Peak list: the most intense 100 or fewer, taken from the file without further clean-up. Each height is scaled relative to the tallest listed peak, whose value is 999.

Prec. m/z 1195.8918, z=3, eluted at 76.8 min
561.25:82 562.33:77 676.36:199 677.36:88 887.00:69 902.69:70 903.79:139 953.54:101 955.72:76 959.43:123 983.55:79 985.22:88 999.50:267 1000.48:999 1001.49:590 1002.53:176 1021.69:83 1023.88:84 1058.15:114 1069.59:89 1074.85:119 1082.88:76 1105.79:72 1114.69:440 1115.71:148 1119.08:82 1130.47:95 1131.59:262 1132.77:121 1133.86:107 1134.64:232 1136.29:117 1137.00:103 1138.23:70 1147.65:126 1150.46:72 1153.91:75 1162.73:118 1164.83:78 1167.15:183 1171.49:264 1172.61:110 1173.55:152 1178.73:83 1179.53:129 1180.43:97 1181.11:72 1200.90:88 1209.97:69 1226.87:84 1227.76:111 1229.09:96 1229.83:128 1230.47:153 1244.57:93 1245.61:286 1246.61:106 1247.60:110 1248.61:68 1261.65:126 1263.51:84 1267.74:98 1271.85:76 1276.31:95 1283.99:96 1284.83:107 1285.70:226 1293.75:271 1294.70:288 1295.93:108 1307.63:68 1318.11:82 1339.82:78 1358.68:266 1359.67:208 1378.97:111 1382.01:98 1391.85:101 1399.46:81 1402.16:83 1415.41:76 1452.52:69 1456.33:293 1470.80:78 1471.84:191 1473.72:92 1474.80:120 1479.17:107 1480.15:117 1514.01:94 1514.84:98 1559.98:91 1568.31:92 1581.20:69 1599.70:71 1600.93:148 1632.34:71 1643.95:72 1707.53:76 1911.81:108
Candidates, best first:
1) ADAQQN[Deamidated]KFNKDQQSAFYEILNMPNLN[Deamidated]EEQR 25%
2) ADAQ[Deamidated]QNKFNKDQQSAFYEILNMPNLN[Deamidated]EEQR 15%
3) ADAQQ[Deamidated]NKFNKDQQSAFYEILNMPNLN[Deamidated]EEQR 10%
4) ADAQQN[Deamidated]KFNKDQQSAFYEILNMPNLNEEQ[Deamidated]R 10%
These differ only in where the modification sits.
Fragment matches under the best match: 561.25 = y(4); 676.36 = y(5); 1000.48 = y(8); 1131.59 = y(9); 1245.61 = y(10); 1358.68 = y(11); 1471.84 = y(12); 1415.41 = y(23)(2+); 1479.17 = y(24)(2+); 1261.65 = b(11); 1058.15 = b(18)(2+); 1114.69 = b(19)(2+); 1293.75 = b(22)(2+); 1399.46 = b(24)(2+); 983.55 = y(8)-17; 1105.79 = b(19)-18(2+); 1284.83 = y(21)(2+) or b(22)-18(2+); 1600.93 = y(13) or y(26)(2+); 677.36 = y(5)+i; 1001.49 = y(8)+i; 1132.77 = y(9)+i; 1246.61 = y(10)+i; 1359.67 = y(11)+i

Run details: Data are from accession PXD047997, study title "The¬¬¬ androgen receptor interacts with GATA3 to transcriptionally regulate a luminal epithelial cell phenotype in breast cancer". The biological material was derived from Homo sapiens. Sample conditions: material: breast cancer cell line chromatin; extract: chromatin immunoprecipitation (RIME). Protease for the digest: trypsin. MS2 spectra: CID, acquired on LTQ Orbitrap Velos. Fragments were measured at unit resolution, so match them within 0.5 m/z.